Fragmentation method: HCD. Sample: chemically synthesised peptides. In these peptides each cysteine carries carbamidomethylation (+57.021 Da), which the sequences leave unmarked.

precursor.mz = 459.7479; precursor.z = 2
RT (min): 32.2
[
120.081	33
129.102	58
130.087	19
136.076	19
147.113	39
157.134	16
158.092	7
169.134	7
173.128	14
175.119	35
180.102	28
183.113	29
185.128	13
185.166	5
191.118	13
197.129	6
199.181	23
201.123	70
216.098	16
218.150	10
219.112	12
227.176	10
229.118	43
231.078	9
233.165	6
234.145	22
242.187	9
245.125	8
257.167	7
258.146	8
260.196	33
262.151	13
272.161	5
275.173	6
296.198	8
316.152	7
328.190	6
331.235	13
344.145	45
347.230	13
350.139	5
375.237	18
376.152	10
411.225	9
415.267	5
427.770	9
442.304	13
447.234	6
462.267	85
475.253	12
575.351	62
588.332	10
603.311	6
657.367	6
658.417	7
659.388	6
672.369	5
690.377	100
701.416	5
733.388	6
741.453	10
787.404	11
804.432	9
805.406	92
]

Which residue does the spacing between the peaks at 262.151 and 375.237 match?
The two peaks differ by 113.086; this matches leucine or isoleucine (L/I), residue mass 113.084.

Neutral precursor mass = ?
917.481 Da = 2 × (m/z − 1.00728).

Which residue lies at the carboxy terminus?
R = arginine.

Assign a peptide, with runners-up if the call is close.
LDDLSLSR, probability 0.99

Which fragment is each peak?
| m/z | ion |
|---|---|
| 158.092 | y1-NH3+ |
| 175.119 | y1+ |
| 201.123 | a2+ |
| 229.118 | b2+ |
| 245.125 | y2-NH3+ |
| 262.151 | y2+ |
| 316.152 | a3+ |
| 344.145 | b3+ |
| 375.237 | y3+ |
| 462.267 | y4+ |
| 575.351 | y5+ |
| 672.369 | y6-H2O+ |
| 690.377 | y6+ |
| 805.406 | y7+ |

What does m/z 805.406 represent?
m/z 805.406 is due to y7+, that is, the last 7 residues (DDLSLSR), charge 1+.